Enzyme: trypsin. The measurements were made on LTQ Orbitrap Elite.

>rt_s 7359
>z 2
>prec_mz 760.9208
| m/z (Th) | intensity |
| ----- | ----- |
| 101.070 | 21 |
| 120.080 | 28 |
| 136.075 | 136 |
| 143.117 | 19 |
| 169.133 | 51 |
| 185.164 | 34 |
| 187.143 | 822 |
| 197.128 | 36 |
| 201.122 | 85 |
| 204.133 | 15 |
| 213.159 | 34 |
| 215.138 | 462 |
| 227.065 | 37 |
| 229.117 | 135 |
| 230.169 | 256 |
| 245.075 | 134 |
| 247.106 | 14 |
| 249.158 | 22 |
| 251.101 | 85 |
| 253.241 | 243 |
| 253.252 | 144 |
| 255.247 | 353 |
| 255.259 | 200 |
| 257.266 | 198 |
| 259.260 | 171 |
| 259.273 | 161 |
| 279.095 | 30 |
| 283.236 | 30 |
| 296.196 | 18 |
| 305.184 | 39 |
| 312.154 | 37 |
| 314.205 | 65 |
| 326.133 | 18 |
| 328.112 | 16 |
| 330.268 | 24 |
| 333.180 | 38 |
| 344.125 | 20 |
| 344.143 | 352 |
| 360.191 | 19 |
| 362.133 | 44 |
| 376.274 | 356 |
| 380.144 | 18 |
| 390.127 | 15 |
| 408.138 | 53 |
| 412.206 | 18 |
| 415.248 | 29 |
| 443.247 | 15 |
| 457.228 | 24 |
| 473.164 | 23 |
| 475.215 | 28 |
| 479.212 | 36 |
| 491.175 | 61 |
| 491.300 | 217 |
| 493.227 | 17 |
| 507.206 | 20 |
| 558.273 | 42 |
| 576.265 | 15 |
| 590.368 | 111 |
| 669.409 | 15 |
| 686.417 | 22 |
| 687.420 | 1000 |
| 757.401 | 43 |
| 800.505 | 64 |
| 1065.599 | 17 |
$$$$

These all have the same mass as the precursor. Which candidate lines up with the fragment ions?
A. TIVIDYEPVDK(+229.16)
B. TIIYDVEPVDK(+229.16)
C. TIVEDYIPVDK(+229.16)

C
In terms of matched b and y ions, the counts are 6 for A, 5 for B and 9 for C.

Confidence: confident
Assigned peaks: {"y4": 687.420, "a2": 187.143, "b2": 215.138, "y1": 376.274, "int(VED)": 344.143, "intact tag": 230.169, "y2": 491.300, "imm. Y": 136.075, "int(VE)": 229.117, "int(ED)": 245.075, "y3": 590.368, "int(VE-28)": 201.122, "int(DY-28)": 251.101, "b3": 314.205, "y5": 800.505, "int(EDY)": 408.138, "b5": 558.273, "int(ED-18)": 227.065, "int(PVD)": 312.154, "b2-18": 197.128, "int(IV)": 213.159, "int(IV-28)": 185.164, "int(DY)": 279.095, "int(IVED)": 457.228, "int(VEDY)": 507.206, "b3-18": 296.196, "int(VED-18)": 326.133, "int(EDY-18)": 390.127, "b4": 443.247, "y4-18": 669.409}